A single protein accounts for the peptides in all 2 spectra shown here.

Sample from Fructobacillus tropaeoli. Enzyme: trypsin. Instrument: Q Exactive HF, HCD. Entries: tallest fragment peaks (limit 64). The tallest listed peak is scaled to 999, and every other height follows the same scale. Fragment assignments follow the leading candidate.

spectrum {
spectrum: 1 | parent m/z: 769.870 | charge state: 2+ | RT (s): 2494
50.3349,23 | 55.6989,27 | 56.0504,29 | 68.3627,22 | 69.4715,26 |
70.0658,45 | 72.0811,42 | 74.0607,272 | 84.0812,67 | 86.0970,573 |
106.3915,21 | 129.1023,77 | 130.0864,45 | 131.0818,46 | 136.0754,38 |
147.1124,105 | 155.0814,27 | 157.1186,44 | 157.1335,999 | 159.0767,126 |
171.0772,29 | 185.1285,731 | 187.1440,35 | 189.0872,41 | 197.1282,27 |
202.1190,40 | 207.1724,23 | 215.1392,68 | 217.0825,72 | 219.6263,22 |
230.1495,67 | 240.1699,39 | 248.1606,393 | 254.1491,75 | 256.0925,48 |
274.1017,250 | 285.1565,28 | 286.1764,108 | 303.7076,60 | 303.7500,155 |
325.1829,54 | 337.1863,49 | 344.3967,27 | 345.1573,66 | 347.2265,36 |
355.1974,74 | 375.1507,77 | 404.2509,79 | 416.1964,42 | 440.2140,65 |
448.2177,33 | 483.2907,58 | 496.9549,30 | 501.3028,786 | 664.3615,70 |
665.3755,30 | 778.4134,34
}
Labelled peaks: 147.1124 -> y1 +K; 248.1606 -> y2 +T; 347.2265 -> y3 +V; 404.2509 -> y4 +G; 501.3028 -> y5 +P; 664.3615 -> y6 +Y; 778.4134 -> y7 +N; 185.1285 -> b2 +AL; 286.1764 -> b3 +T; 129.1023 -> y1-H2O; 130.0864 -> y1-NH3; 230.1495 -> y2-H2O; 483.2907 -> y5-H2O; 440.2140 -> b5-H2O; 157.1335 -> a2; 131.0818 -> int TG-CO; 155.0814 -> int PG; 159.0767 -> int TG; 171.0772 -> int TS-H2O; 187.1440 -> int LT-CO; 189.0872 -> int TS; 197.1282 -> int LT-H2O; 215.1392 -> int LT; 217.0825 -> int DT; 254.1491 -> int PGV; 256.0925 -> int TGD-H2O; 274.1017 -> int TGD; 355.1974 -> int PGVT; 375.1507 -> int TGDT; 70.0658 -> Imm-P; 72.0811 -> Imm-V; 74.0607 -> Imm-T; 84.0812 -> Imm-K-NH3; 86.0970 -> Imm-L/I; 136.0754 -> Imm-Y
Best match: ALTGDTSDNYPGVTK
Match confidence: almost certain

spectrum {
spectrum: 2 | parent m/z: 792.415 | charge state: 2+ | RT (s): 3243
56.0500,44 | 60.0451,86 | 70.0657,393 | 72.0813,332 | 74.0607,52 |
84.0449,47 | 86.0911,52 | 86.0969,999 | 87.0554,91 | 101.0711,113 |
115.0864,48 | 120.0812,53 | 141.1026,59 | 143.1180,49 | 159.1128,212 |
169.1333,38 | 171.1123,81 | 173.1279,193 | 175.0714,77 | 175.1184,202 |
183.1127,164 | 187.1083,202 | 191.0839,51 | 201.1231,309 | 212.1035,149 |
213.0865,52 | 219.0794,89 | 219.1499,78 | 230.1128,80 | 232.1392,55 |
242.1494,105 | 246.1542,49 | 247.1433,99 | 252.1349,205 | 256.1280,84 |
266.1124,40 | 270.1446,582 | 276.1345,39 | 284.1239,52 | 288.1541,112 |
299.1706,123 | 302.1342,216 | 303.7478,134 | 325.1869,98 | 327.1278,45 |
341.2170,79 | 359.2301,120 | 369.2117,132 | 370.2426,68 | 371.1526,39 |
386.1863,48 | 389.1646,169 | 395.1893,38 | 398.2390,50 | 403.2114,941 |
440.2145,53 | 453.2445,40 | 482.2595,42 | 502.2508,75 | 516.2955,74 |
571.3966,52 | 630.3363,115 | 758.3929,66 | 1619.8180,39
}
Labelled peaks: 175.1184 -> y1 +R; 403.2114 -> y3 +PM; 516.2955 -> y4 +I; 630.3363 -> y5 +N; 758.3929 -> y6 +Q; 201.1231 -> b2 +LS; 288.1541 -> b3 +S; 502.2508 -> b5 +VD; 386.1863 -> y3-NH3; 183.1127 -> b2-H2O; 270.1446 -> b3-H2O; 369.2117 -> b4-H2O; 173.1279 -> a2; 159.1128 -> int SV-CO; 175.0714 -> int SS; 187.1083 -> int SV; 212.1035 -> int PN; 213.0865 -> int DP; 242.1494 -> int LQ; 284.1239 -> int SVD-H2O; 302.1342 -> int SVD; 325.1869 -> int PNL; 327.1278 -> int DPN; 389.1646 -> int SSVD; 440.2145 -> int DPNL; 453.2445 -> int PNLQ; 60.0451 -> Imm-S; 70.0657 -> Imm-P; 72.0813 -> Imm-V; 84.0449 -> Imm-Q-NH3; 86.0969 -> Imm-L/I; 87.0554 -> Imm-N; 101.0711 -> Imm-Q
Best match: LSSVDPNLQNIPMR
Match confidence: almost certain

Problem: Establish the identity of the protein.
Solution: DNA polymerase I (polA, A0ABM9MRW5).

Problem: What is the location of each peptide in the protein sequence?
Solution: ALTGDTSDNYPGVTK (187-201), LSSVDPNLQNIPMR (635-648).

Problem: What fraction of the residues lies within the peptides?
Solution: They cover 3% of the protein, 29 of its 896 residues.